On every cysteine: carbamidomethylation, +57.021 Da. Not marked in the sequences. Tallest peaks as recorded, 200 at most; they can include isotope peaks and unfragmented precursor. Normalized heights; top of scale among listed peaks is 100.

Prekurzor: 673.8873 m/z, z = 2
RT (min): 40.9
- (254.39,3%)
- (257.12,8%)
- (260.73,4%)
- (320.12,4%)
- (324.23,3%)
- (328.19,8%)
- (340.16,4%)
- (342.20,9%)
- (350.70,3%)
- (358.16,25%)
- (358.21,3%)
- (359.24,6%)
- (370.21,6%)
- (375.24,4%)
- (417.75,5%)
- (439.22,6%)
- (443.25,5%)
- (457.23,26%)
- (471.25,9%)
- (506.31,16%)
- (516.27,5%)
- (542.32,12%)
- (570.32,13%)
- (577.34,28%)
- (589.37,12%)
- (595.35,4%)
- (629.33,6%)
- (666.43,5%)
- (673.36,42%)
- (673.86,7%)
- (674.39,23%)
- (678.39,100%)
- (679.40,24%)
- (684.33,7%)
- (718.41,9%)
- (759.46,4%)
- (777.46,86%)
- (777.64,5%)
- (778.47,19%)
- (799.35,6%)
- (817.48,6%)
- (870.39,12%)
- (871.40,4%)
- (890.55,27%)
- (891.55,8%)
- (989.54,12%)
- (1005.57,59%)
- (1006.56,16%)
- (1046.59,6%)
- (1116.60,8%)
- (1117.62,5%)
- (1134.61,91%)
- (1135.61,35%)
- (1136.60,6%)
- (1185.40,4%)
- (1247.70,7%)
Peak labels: 678.39: y6, 1134.61: y10, 777.46: y7, 1005.57: y9, 1135.61: y10 M+1, 577.34: y5, 890.55: y8, 457.23: b4, 358.16: LED internal, 679.40: y6 M+1, 778.47: y7 M+1, 506.31: y4, 570.32: b5, 542.32: a5, 471.25: LEDL internal, 342.20: b3, 328.19: DLV internal, 891.55: y8 M+1, 1116.60: y10-H2O, 1247.70: y11, 359.24: y3, 439.22: b4-H2O, 759.46: y7-H2O
Peptide call: VLEDLVTAFLAR (secure, 99%)
Modifications: none; Chemical formula: C62H103N15O18; Calculated mass: 1345.7606 Da; Cleavages seen: 9 of 11; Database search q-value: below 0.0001; From protein: ATPase, AAA family (MXAN_4678, Q1D3C9); Organism: Myxococcus xanthus; Precursor neutral mass: 1345.760 Da; Residues whose order the peaks leave open: L10-R12
Probably co-isolated: TATELIQQFGDVETLLSR [z=3] - 375.24: y3, 516.27: b5, 589.37: y5, 718.41: y6, 817.48: y7, 1136.60: y10

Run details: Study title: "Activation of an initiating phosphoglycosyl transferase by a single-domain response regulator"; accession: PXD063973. Organism of origin: Myxococcus xanthus DK 1622. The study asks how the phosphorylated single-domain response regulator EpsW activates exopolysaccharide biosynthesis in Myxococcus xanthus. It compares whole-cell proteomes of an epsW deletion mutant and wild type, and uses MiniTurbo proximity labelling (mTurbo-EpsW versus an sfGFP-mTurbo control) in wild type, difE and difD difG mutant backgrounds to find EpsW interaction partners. Sample conditions: strain: DK1622 background; material: cells. Protease for the digest: trypsin. The spectra come from Orbitrap Exploris 480, and fragmentation was by HCD.